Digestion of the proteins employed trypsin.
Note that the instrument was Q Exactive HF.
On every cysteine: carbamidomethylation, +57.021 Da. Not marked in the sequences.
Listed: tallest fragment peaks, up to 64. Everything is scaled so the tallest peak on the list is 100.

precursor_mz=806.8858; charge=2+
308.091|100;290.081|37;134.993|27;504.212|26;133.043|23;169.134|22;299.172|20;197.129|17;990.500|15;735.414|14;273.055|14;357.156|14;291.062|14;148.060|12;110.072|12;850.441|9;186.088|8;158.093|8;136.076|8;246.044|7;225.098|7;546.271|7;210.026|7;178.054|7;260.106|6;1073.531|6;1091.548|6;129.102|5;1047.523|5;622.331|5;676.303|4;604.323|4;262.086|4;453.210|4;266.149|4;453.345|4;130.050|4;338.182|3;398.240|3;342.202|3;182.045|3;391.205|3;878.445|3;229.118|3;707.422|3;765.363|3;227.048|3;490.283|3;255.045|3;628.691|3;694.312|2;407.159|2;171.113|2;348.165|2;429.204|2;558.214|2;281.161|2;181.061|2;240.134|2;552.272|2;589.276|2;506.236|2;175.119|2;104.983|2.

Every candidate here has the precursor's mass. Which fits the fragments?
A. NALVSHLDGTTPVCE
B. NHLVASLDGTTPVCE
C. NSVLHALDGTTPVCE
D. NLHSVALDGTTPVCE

Answer: A
How many b and y ions does each candidate match? 10 for A, 7 for B, 7 for C and 7 for D.

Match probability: 0.99
Fragment matches:
* 148.06 = y1
* 308.09 = y2
* 407.16 = y3
* 504.21 = y4
* 186.09 = b2
* 299.17 = b3
* 398.24 = b4
* 622.33 = b6
* 735.41 = b7
* 850.44 = b8
* 130.05 = y1-H2O
* 290.08 = y2-H2O
* 281.16 = b3-H2O
* 604.32 = b6-H2O
* 990.50 = b10-H2O
* 1091.55 = b11-H2O
* 158.09 = a2
* 707.42 = a7
* 169.13 = internal PV-CO
* 197.13 = internal PV
* 225.10 = internal SH
* 229.12 = internal LD
* 260.11 = internal VC
* 338.18 = internal SHL
* 357.16 = internal PVC
* 453.21 = internal SHLD
* 110.07 = imm. H
* 133.04 = imm. C(cam)